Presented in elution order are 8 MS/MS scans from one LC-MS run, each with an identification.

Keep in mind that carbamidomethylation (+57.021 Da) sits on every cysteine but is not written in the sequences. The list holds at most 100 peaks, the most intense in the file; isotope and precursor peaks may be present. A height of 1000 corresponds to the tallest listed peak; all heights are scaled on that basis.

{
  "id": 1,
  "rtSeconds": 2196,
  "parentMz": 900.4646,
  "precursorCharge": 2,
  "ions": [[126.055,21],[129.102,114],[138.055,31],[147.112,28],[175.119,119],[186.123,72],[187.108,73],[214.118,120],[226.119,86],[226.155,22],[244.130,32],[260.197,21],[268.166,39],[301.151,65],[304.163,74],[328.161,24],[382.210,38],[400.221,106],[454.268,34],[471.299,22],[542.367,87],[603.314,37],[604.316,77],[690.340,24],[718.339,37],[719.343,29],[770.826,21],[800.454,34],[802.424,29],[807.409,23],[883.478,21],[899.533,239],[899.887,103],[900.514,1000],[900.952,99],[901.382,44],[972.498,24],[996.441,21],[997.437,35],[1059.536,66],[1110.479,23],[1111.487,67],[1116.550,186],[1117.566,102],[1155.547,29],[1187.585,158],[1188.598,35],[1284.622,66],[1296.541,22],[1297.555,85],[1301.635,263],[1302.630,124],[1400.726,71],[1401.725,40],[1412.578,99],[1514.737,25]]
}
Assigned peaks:
147.112 → y1
260.197 → y2
542.367 → y5
800.454 → y7
972.498 → y9
1059.536 → y10
1116.550 → y11
1187.585 → y12
1301.635 → y13
1400.726 → y14
1514.737 → y15
807.409 → y16²⁺
187.108 → b2
400.221 → b4
129.102 → y1-H2O
1284.622 → y13-NH3
268.166 → b3-H2O
382.210 → b4-H2O
1111.487 → b12-H2O
1297.555 → b14-H2O
186.123 → int. VN-CO
214.118 → int. VN
226.155 → int. PK
301.151 → int. SVN
328.161 → int. NVN
1188.598 → y12 M+1
1302.630 → y13 M+1
1401.725 → y14 M+1
Matches:
* VSVNVNAGSGDEEGPKLK, probability 99%
PTMs: none; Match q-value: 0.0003; Taxon: Dreissena polymorpha

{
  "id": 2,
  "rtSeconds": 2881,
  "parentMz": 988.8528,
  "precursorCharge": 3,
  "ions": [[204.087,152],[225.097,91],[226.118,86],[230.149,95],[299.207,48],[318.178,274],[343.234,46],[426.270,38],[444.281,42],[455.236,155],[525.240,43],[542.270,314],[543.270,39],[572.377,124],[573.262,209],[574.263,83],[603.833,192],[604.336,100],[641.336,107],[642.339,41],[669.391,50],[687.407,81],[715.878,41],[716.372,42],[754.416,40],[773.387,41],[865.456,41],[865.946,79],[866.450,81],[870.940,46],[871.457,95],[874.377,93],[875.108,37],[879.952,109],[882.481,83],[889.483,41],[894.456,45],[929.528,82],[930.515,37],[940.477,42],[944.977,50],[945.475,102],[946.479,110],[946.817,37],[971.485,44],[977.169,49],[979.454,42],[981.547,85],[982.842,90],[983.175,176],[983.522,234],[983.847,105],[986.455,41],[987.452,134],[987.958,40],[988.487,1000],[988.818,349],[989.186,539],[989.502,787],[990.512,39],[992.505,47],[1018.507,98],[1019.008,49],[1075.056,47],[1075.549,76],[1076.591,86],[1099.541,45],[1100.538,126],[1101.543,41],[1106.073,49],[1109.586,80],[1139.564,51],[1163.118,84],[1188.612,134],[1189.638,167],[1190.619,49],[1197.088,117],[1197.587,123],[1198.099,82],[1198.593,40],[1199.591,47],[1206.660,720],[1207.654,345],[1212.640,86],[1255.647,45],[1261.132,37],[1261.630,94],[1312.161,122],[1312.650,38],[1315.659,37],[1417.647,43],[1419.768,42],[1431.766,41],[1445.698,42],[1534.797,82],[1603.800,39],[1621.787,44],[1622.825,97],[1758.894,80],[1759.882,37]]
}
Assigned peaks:
318.178 → y3
455.236 → y4
542.270 → y5
641.336 → y6
754.416 → y7
882.481 → y8
981.547 → y9
1206.660 → y11
603.833 → y11²⁺
715.878 → y13²⁺
773.387 → y14²⁺
894.456 → y16²⁺
944.977 → y17²⁺
1018.507 → y18²⁺
1075.056 → y19²⁺
1139.564 → y20²⁺
1197.088 → y21²⁺
1261.132 → y22²⁺
230.149 → b2
343.234 → b3
444.281 → b4
572.377 → b5
687.407 → b6
929.528 → b8
1076.591 → b9
1419.768 → b12
1534.797 → b13
1758.894 → b15
879.952 → b15²⁺
992.505 → b17²⁺
1106.073 → b19²⁺
1255.647 → b22²⁺
525.240 → y5-NH3
865.456 → y8-NH3
1189.638 → y11-NH3
426.270 → b4-H2O
669.391 → b6-H2O
1603.800 → b14-H2O
870.940 → b15-H2O²⁺
1315.659 → b23-NH3²⁺
982.842 → precursor-H2O³⁺
225.097 → int. SH
226.118 → int. PQ
543.270 → y5 M+1
604.336 → y11²⁺ M+1
642.339 → y6 M+1
945.475 → y17²⁺ M+1
983.175 → precursor-H2O³⁺ M+1
1019.008 → y18²⁺ M+1
1075.549 → y19²⁺ M+1
1197.587 → y21²⁺ M+1
1207.654 → y11 M+1
1261.630 → y22²⁺ M+1
Matches:
* KTITKDELFTIEDSHPQVQIVSHNGK, probability 99%
PTMs: none; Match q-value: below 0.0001; Taxon: Dreissena polymorpha
Looks chimeric with: TADENGSTVILANDPDADR [z=2] - y5 573.262, y9 986.455, y10 1099.541, b11 1101.543

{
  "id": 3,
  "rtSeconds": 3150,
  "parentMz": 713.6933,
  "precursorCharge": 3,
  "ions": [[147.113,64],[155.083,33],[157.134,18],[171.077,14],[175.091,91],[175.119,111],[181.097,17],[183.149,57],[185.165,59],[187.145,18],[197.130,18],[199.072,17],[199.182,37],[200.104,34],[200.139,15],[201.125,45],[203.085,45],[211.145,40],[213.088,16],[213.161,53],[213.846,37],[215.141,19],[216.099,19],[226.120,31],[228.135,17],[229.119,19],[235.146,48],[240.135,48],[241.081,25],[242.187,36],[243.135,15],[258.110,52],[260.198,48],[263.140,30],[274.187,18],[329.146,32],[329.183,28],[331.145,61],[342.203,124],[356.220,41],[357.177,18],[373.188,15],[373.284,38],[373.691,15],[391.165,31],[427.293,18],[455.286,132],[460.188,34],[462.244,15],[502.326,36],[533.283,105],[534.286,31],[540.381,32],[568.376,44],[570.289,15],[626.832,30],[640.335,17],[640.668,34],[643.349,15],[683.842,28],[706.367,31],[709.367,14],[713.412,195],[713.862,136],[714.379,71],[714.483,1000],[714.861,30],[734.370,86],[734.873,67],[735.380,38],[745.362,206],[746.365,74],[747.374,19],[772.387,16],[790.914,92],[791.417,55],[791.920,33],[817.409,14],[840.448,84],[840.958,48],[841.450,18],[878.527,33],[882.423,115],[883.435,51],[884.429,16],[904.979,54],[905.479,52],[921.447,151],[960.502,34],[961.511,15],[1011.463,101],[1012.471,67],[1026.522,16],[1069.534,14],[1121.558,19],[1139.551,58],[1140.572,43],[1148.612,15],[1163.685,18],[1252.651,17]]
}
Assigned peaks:
175.119 → y1
462.244 → y3
533.283 → y4
745.362 → y6
373.188 → y6²⁺
882.423 → y7
1011.463 → y8
1139.551 → y9
570.289 → y9²⁺
1252.651 → y10
626.832 → y10²⁺
683.842 → y11²⁺
734.370 → y12²⁺
790.914 → y13²⁺
840.448 → y14²⁺
904.979 → y15²⁺
203.085 → b2
331.145 → b3
460.188 → b4
1121.558 → y9-H2O
960.502 → y16-NH3²⁺
175.091 → a2
329.146 → int. AQE
329.183 → int. LTN
342.203 → int. EVL
357.177 → int. QEV
534.286 → y4 M+1
734.873 → y12²⁺ M+1
735.380 → y12²⁺ M+2
746.365 → y6 M+1
747.374 → y6 M+2
791.417 → y13²⁺ M+1
791.920 → y13²⁺ M+2
905.479 → y15²⁺ M+1
1012.471 → y8 M+1
Matches:
* MAQEVLTNLKEHPDAWTR, probability 99%
PTMs: none; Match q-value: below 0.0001; Taxon: Dreissena polymorpha

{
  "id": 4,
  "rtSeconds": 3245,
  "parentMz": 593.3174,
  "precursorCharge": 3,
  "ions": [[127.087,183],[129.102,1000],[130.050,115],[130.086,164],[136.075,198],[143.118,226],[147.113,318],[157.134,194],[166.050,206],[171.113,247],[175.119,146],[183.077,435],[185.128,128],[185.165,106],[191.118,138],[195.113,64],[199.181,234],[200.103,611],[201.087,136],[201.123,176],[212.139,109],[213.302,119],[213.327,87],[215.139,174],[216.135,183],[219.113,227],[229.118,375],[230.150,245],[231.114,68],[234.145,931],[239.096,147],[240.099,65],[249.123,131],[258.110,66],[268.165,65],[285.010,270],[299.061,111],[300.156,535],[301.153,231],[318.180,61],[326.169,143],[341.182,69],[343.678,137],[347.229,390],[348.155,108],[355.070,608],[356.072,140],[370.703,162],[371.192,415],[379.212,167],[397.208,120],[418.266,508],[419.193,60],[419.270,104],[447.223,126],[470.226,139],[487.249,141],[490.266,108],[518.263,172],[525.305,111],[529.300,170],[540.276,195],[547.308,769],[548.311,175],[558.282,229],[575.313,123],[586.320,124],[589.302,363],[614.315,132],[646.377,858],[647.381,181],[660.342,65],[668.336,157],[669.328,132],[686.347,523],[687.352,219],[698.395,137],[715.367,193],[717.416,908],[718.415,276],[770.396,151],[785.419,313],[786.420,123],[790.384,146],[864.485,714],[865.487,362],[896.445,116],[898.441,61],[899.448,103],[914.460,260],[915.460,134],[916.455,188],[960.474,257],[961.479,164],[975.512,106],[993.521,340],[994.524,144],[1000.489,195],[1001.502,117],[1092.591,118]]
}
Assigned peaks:
147.113 → y1
234.145 → y2
347.229 → y3
418.266 → y4
547.308 → y5
646.377 → y6
717.416 → y7
864.485 → y8
993.521 → y9
1092.591 → y10
200.103 → b2
301.153 → b3
558.282 → b5
686.347 → b6
343.678 → b6²⁺
785.419 → b7
914.460 → b8
129.102 → y1-H2O
130.086 → y1-NH3
216.135 → y2-H2O
201.123 → y4-NH3²⁺
529.300 → y5-H2O
975.512 → y9-H2O
183.077 → b2-NH3
540.276 → b5-H2O
668.336 → b6-H2O
669.328 → b6-NH3
896.445 → b8-H2O
143.118 → int. AV-CO
157.134 → int. AI-CO
171.113 → int. AV
185.128 → int. AI
191.118 → int. FA-CO
201.087 → int. EA
212.139 → int. TK-H2O
219.113 → int. FA
229.118 → int. VE
230.150 → int. TK
240.099 → int. EQ-H2O
258.110 → int. EQ
300.156 → int. AVE
318.180 → int. FAV
348.155 → int. EFA
371.192 → int. AVEA
447.223 → int. VEFA
487.249 → int. QTKE
419.270 → y4 M+1
548.311 → y5 M+1
647.381 → y6 M+1
687.352 → b6 M+1
718.415 → y7 M+1
786.420 → b7 M+1
865.487 → y8 M+1
915.460 → b8 M+1
994.524 → y9 M+1
Matches:
* AQTKEQVEFAVEAISK, probability 99%
PTMs: none; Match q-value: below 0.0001; Taxon: Dreissena polymorpha

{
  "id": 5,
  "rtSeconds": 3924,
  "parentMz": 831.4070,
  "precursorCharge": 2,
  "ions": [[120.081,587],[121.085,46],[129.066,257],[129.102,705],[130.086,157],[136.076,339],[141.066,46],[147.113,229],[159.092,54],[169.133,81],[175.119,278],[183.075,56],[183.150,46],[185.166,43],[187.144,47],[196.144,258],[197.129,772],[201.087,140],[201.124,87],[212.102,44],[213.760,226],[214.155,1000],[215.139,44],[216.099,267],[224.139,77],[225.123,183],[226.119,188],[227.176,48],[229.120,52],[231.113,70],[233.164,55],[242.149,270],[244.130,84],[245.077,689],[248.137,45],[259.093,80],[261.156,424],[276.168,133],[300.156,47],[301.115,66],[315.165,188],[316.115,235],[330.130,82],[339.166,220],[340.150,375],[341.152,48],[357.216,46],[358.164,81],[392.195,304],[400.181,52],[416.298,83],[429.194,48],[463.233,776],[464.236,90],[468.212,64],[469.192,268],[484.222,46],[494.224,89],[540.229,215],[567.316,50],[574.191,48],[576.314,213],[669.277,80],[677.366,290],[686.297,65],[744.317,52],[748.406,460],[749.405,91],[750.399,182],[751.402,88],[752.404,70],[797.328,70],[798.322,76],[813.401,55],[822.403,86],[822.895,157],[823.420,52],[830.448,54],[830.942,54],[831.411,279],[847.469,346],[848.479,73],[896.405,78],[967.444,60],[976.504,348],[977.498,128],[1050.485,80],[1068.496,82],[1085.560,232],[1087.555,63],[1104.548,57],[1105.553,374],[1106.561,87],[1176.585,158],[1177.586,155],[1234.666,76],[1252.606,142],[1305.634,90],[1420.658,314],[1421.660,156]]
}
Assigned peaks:
147.113 → y1
261.156 → y2
392.195 → y3
463.233 → y4
576.314 → y5
677.366 → y6
748.406 → y7
847.469 → y8
976.504 → y9
1105.553 → y10
1176.585 → y11
1305.634 → y12
1420.658 → y13
242.149 → b2
686.297 → b6
129.102 → y1-H2O
130.086 → y1-NH3
244.130 → y2-NH3
1087.555 → y10-H2O
224.139 → b2-H2O
225.123 → b2-NH3
339.166 → b3-H2O
340.150 → b3-NH3
468.212 → b4-H2O
469.192 → b4-NH3
540.229 → b5-NH3
669.277 → b6-NH3
797.328 → b7-H2O
798.322 → b7-NH3
896.405 → b8-H2O
967.444 → b9-H2O
1068.496 → b10-H2O
1252.606 → b12-H2O
214.155 → a2
822.403 → precursor-H2O²⁺
822.895 → precursor-NH3²⁺
183.075 → int. EA-H2O
187.144 → int. TI-CO
197.129 → int. TI-H2O
201.087 → int. EA
215.139 → int. TI
245.077 → int. DE
259.093 → int. EE
300.156 → int. EVA
316.115 → int. DEA
330.130 → int. EAE
429.194 → int. IDEA
341.152 → b3-NH3 M+1
464.236 → y4 M+1
749.405 → y7 M+1
848.479 → y8 M+1
1106.561 → y10 M+1
1177.586 → y11 M+1
1421.660 → y13 M+1
Matches:
* QIDEAEEVATIAMNK, probability 99%
PTMs: none; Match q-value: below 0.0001; Taxon: Dreissena polymorpha

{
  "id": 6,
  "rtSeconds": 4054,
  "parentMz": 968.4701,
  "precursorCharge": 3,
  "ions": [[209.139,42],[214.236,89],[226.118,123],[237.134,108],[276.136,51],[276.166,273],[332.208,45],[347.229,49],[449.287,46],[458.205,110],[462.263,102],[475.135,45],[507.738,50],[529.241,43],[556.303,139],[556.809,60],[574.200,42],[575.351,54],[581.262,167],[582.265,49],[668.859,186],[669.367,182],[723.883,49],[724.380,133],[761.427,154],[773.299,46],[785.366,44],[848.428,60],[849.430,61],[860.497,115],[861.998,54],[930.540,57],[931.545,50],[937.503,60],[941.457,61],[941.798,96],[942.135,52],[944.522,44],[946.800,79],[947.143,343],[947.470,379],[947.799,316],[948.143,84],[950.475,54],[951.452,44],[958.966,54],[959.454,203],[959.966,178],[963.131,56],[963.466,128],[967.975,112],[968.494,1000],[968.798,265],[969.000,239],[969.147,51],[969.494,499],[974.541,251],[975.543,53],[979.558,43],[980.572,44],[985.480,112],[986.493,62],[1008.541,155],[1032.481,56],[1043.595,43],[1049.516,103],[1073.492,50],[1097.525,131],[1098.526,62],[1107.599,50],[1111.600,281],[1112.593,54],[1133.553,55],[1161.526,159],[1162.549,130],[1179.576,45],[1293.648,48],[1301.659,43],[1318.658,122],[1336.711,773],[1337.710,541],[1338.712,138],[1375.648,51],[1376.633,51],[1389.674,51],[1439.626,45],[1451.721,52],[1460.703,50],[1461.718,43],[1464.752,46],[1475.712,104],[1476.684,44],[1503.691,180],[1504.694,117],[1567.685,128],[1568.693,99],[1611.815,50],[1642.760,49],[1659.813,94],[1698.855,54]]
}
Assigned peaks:
462.263 → y4
575.351 → y5
761.427 → y6
860.497 → y7
974.541 → y8
1111.600 → y9
556.303 → y9²⁺
1336.711 → y11
668.859 → y11²⁺
1464.752 → y12
1032.481 → b9
1161.526 → b10
581.262 → b10²⁺
1439.626 → b12
1567.685 → b13
723.883 → y12-H2O²⁺
724.380 → y12-NH3²⁺
458.205 → b8-H2O²⁺
507.738 → b9-H2O²⁺
1097.525 → b10-CH4SO
1503.691 → b13-CH4SO
556.809 → y9²⁺ M+1
975.543 → y8 M+1
1098.526 → b10-CH4SO M+1
1337.710 → y11 M+1
1338.712 → y11 M+2
1504.694 → b13-CH4SO M+1
1568.693 → b13 M+1
Matches:
* NERM[+15.9949]PSTTVEMFQPQHNVWLSLSR, probability 99%
PTMs: oxidation on M4; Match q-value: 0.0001; Taxon: Dreissena polymorpha

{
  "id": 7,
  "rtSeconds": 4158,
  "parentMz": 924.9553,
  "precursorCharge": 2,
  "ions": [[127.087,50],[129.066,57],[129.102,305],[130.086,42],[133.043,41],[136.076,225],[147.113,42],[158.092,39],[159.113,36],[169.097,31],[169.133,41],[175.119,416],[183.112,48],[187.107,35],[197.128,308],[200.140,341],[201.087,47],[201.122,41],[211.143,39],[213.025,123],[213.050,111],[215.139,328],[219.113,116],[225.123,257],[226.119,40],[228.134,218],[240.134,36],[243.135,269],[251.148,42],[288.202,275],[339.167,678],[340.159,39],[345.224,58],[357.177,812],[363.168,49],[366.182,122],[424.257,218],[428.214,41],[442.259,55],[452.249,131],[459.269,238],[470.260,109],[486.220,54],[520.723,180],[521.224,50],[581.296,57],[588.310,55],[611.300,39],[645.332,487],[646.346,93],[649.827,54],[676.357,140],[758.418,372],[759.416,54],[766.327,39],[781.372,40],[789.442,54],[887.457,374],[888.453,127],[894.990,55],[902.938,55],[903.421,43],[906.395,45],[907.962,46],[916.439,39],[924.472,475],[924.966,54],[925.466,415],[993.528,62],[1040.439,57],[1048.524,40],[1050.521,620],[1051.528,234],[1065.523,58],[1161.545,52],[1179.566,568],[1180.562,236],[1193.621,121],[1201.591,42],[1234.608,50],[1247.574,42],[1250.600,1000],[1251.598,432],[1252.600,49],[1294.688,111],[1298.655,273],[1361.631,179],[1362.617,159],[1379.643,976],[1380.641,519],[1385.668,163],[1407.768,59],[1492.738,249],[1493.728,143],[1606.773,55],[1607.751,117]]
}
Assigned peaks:
175.119 → y1
288.202 → y2
345.224 → y3
459.269 → y4
588.310 → y5
645.332 → y6
758.418 → y7
887.457 → y8
1050.521 → y9
1179.566 → y10
1250.600 → y11
1379.643 → y12
1492.738 → y13
1606.773 → y14
243.135 → b2
357.177 → b3
470.260 → b4
158.092 → y1-NH3
1161.545 → y10-H2O
1361.631 → y12-H2O
1362.617 → y12-NH3
225.123 → b2-H2O
339.167 → b3-H2O
452.249 → b4-H2O
581.296 → b5-H2O
781.372 → b7-H2O
215.139 → a2
916.439 → precursor-NH3²⁺
200.140 → int. IN-CO
201.087 → int. EA
228.134 → int. IN
428.214 → int. NIEA
136.076 → Y immonium
759.416 → y7 M+1
888.453 → y8 M+1
1051.528 → y9 M+1
1180.562 → y10 M+1
1251.598 → y11 M+1
1252.600 → y11 M+2
1380.641 → y12 M+1
Matches:
* EINIEAEYEIGENGIR, probability 99%
PTMs: none; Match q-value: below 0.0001; Taxon: Dreissena polymorpha

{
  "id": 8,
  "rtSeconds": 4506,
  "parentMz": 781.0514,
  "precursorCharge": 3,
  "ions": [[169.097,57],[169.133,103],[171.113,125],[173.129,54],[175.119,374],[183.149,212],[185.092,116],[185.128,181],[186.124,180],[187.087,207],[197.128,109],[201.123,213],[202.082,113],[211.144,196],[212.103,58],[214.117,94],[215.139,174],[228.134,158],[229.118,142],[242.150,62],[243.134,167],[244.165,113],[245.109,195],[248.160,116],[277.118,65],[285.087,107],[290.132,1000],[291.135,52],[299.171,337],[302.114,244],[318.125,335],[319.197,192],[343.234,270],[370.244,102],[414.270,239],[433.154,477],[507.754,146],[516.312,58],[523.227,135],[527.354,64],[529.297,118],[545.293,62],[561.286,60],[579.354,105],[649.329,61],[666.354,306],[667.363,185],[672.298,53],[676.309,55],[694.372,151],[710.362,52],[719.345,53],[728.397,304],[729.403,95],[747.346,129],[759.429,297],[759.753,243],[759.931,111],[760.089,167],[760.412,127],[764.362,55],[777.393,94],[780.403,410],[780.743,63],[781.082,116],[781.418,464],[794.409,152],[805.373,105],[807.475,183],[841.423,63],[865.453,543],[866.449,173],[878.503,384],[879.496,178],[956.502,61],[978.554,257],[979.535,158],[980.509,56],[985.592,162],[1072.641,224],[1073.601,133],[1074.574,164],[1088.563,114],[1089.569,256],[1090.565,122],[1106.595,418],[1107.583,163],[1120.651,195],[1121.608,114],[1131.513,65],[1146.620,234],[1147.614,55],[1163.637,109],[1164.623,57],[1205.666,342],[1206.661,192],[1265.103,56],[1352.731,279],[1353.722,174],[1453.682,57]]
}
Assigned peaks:
343.234 → y3
414.270 → y4
529.297 → y5
666.354 → y6
794.409 → y7
865.453 → y8
1106.595 → y10
1205.666 → y11
1352.731 → y12
318.125 → b2
433.154 → b3
649.329 → y6-NH3
777.393 → y7-NH3
1089.569 → y10-NH3
545.293 → y10-NH3²⁺
290.132 → a2
291.135 → a2 M+1
667.363 → y6 M+1
866.449 → y8 M+1
1090.565 → y10-NH3 M+1
1206.661 → y11 M+1
Matches:
* MWDLNSNQFVQIAQHDAPVK, probability 99%
PTMs: none; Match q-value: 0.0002; Taxon: Dreissena polymorpha

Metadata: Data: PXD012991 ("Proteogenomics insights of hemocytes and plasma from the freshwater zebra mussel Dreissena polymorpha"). The origin of the sample is Dreissena polymorpha. Proteogenomic study of zebra mussel hemolymph combining RNA-seq-derived protein databases with shotgun proteomics to discover immune proteins in hemocytes and plasma. Four hemolymph-derived protein samples were analysed. Proteins run briefly into SDS-PAGE, excised as a single band, trypsin digested; peptides analysed by LC-MS/MS on a Q Exactive HF. The protease here was trypsin.